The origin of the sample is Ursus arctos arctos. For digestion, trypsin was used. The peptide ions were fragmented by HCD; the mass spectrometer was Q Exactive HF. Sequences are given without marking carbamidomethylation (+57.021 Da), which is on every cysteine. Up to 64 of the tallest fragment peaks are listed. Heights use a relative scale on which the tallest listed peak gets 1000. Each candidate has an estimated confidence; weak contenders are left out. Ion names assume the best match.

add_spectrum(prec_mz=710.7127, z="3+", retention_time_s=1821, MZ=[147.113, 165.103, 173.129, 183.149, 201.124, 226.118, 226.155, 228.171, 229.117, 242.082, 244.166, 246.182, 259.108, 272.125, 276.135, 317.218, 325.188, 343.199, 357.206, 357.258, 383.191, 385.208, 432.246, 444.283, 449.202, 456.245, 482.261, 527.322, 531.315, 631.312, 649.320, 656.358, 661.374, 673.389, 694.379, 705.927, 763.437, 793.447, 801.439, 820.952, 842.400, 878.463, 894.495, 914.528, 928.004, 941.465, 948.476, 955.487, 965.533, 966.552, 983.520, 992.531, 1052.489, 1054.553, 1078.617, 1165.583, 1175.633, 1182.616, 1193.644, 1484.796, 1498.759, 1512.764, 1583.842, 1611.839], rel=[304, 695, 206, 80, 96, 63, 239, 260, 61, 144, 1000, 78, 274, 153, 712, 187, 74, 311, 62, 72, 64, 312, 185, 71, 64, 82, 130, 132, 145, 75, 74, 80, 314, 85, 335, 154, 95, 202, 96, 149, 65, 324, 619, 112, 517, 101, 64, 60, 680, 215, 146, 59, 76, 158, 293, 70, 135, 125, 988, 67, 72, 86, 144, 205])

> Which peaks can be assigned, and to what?
- y1, 147.113
- y2, 244.166
- y4, 444.283
- y6, 673.389
- y8, 914.528
- y12^2, 705.927
- y13^2, 763.437
- y14^2, 820.952
- y15^2, 878.463
- y16^2, 928.004
- b2, 276.135
- y2-18, 226.155
- y5-18, 527.322
- y6-17, 656.358
- b2-17, 259.108

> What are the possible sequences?
FQVDDDNRLLLQQTSLPK
ID confidence: secure
Alternative assignments: none in contention
Apparently also in the isolation window: VKDLATVYVDAVK, charge 2, m/z 710.91; its peaks: b2 228.171, y2 246.182, y3 317.218, b3 343.199, y4 432.246, y5 531.315, y6 694.379, y7 793.447, y8 894.495, y9 965.533, y10 1078.617, b11 1175.633, y11 1193.644